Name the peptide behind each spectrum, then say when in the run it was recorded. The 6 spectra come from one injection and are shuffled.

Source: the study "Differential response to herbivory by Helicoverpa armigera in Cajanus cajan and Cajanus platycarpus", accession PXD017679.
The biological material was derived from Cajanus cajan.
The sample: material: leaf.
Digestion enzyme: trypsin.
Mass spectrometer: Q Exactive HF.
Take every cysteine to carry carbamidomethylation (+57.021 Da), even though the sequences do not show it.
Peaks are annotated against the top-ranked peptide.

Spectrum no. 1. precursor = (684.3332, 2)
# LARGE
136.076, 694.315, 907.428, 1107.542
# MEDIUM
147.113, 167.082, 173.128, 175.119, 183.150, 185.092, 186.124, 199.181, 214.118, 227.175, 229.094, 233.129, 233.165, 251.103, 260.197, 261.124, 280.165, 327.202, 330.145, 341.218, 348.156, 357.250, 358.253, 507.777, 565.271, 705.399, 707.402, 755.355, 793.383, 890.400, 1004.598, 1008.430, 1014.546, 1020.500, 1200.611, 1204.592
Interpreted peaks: 175.119 (y1 +R), 565.271 (y4 +ENF), 694.315 (y5 +E), 793.383 (y6 +V), 907.428 (y7 +N), 1107.542 (y9 +SL), 1204.592 (y10 +P), 261.124 (b2 +YP), 348.156 (b3 +S), 890.400 (y7-NH3), 330.145 (b3-H2O), 233.129 (a2), 167.082 (int. PS-H2O), 185.092 (int. PS), 186.124 (int. NV-CO), 214.118 (int. NV), 327.202 (int. LNV), 136.076 (imm Y)
Hits:
- YPSLNVEENFR	confident
tR = 69.7 min

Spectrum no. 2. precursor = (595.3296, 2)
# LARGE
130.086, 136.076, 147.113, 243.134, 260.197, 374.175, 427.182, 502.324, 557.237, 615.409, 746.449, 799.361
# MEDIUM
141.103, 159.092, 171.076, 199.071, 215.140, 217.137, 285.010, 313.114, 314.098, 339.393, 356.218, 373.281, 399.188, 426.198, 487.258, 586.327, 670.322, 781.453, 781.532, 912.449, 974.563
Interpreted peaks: 147.113 (y1 +K), 260.197 (y2 +I), 373.281 (y3 +L), 502.324 (y4 +E), 615.409 (y5 +I), 746.449 (y6 +M), 974.563 (y8 +DL), 130.086 (y1-NH3), 199.071 (b2-NH3), 313.114 (b3-H2O), 314.098 (b3-NH3), 426.198 (b4-H2O), 427.182 (b4-NH3), 557.237 (b5-H2O), 670.322 (b6-H2O), 799.361 (b7-H2O), 912.449 (b8-H2O), 586.327 (precursor-H2O^2), 215.140 (int. IE-CO), 243.134 (int. IE), 356.218 (int. IEL), 374.175 (int. MIE), 487.258 (int. LMIE)
Hits:
- QSDLMIELIK	confident
tR = 87.3 min

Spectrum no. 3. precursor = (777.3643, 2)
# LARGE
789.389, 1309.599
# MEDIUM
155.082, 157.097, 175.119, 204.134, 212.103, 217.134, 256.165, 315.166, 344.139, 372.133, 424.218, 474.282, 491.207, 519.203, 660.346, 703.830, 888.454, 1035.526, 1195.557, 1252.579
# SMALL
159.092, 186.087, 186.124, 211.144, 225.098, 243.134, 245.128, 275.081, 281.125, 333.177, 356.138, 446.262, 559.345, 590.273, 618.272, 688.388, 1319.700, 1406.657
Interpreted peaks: 175.119 (y1 +R), 474.282 (y3 +WL), 660.346 (y5 +GE), 789.389 (y6 +E), 888.454 (y7 +V), 1035.526 (y8 +F), 1195.557 (y9 +C), 1252.579 (y10 +G), 1309.599 (y11 +G), 1406.657 (y12 +P), 703.830 (y12^2), 245.128 (b2 +FP), 519.203 (b5 +GGC), 217.134 (a2), 491.207 (a5), 155.082 (int. PG), 212.103 (int. PGG), 275.081 (int. GGC), 372.133 (int. PGGC), 618.272 (int. PGGCFV), 159.092 (imm W)
Hits:
- FPGGCFVEGEWLR	confident
tR = 92.0 min

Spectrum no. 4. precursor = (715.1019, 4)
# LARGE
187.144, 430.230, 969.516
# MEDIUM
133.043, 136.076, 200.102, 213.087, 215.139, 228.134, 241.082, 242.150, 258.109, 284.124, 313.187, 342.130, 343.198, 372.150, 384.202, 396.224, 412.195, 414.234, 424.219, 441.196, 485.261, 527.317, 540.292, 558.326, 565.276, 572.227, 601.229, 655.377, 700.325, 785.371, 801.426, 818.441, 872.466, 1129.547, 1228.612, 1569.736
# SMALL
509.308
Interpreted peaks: 430.230 (y4), 558.326 (y5 +K), 801.426 (y7 +GW), 872.466 (y8 +A), 969.516 (y9 +P), 485.261 (y9^2), 1129.547 (y10 +C), 565.276 (y10^2), 1228.612 (y11 +V), 1569.736 (y14 +PDE), 785.371 (y14^2), 215.139 (b2 +TL), 343.198 (b3 +Q), 414.234 (b4 +A), 527.317 (b5 +L), 655.377 (b6 +Q), 818.441 (b7 +Y), 396.224 (b4-H2O), 509.308 (b5-H2O), 187.144 (a2), 200.102 (int. QA), 213.087 (int. PD), 228.134 (int. VQ), 242.150 (int. LQ), 258.109 (int. QE), 284.124 (int. PGE), 313.187 (int. LQA), 342.130 (int. PDE), 372.150 (int. QEN), 412.195 (int. PAGW), 441.196 (int. PDEV), 540.292 (int. PAGWK), 601.229 (int. PDEVC), 133.043 (imm C(cam)), 136.076 (imm Y)
Hits:
- TLQALQYVQENPDEVCPAGWKPGEK	confident
tR = 78.4 min

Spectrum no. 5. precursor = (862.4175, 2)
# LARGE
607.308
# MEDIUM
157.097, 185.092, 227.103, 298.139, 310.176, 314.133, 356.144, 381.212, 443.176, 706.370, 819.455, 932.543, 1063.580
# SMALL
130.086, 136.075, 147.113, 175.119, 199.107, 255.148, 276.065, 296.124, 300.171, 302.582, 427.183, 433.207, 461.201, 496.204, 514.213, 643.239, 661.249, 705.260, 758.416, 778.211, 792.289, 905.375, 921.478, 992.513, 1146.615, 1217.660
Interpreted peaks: 147.113 (y1 +K), 310.176 (y2 +Y), 381.212 (y3 +A), 607.308 (y5 +PE), 706.370 (y6 +V), 819.455 (y7 +L), 932.543 (y8 +I), 1063.580 (y9 +M), 185.092 (b2 +SP), 314.133 (b3 +E), 443.176 (b4 +E), 514.213 (b5 +A), 661.249 (b6 +M[Oxidation]), 792.289 (b7 +M), 905.375 (b8 +I), 130.086 (y1-NH3), 1146.615 (y10-CH4SO), 1217.660 (y11-CH4SO), 296.124 (b3-H2O), 496.204 (b5-H2O), 643.239 (b6-H2O), 157.097 (a2), 199.107 (int. PE-CO), 227.103 (int. PE), 298.139 (int. PEA), 356.144 (int. PEE), 427.183 (int. PEEA), 461.201 (int. PEAY), 705.260 (int. PEEAM[Oxidation]M), 136.075 (imm Y)
Hits:
- SPEEAM[Oxidation]MILVPEAYK	confident
tR = 79.4 min

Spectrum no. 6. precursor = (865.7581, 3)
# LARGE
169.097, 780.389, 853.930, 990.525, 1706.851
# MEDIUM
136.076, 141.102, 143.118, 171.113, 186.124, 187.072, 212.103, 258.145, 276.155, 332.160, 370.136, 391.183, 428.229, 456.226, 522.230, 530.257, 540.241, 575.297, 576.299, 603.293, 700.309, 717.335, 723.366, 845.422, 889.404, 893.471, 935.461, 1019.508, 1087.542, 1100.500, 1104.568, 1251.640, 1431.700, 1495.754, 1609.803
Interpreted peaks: 276.155 (y2 +EK), 391.183 (y3 +D), 576.299 (y5 +GK), 723.366 (y6 +F), 780.389 (y7 +G), 893.471 (y8 +L), 990.525 (y9 +P), 1104.568 (y10 +N), 1251.640 (y11 +F), 1495.754 (y13 +PF), 1609.803 (y15 +GG), 1706.851 (y16 +P), 853.930 (y16^2), 935.461 (y17^2 +Y), 1019.508 (y19^2 +PA), 171.113 (b2 +GL), 889.404 (b10), 1100.500 (b13 +PGG), 258.145 (y2-H2O), 1087.542 (y10-NH3), 845.422 (y16-NH3^2), 540.241 (b7-H2O), 143.118 (a2), 141.102 (int. PA-CO), 169.097 (int. PA), 186.124 (int. GK), 187.072 (int. GE), 212.103 (int. NP), 332.160 (int. PAY), 456.226 (int. PGGPF), 603.293 (int. PFFNP), 136.076 (imm Y)
Hits:
- GLGGSGEPAYPGGPFFNPLGFGKDEK	confident
tR = 96.5 min